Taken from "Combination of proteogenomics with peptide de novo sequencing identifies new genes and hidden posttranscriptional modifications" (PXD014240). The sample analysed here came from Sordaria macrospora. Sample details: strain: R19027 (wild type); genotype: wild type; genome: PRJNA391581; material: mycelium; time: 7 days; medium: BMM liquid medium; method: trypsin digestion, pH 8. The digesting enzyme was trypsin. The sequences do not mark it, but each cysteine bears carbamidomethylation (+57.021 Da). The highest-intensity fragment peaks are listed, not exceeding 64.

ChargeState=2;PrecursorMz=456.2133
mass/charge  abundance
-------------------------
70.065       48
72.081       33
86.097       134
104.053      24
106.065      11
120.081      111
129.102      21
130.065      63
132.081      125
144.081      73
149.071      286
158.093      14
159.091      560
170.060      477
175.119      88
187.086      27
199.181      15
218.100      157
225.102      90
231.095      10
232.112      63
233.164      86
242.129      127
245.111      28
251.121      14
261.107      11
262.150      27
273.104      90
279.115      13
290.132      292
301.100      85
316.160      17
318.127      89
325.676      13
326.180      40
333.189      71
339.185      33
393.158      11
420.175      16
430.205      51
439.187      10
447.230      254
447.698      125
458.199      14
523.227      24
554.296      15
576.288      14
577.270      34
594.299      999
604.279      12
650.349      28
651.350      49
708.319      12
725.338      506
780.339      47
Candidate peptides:
1) WMFNASR (confidence 99%)
Chemical formula: C41H58N12O10S
Theoretical neutral mass: 910.4120 Da
Precursor mass error: +0.1 ppm
Share of listed intensity explained: 58%
Bonds covered: 6 of 6
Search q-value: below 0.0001
Organism: Sordaria macrospora
Precursor neutral mass: 910.412 Da
Peak identities: imm M at 104.053; imm F at 120.081; y1-17 at 158.093; imm W at 159.091; y1 at 175.119; int(MF-28) at 251.121; y2 at 262.150; int(MF) at 279.115; a2 at 290.132; y3-17 at 316.160; b2 at 318.127; y3 at 333.189; int(MFN) at 393.158; y4-17 at 430.205; y4 at 447.230; precursor-17^2 at 447.698; y5-18 at 576.288; y5-17 at 577.270; y5 at 594.299; y6-17 at 708.319; y6 at 725.338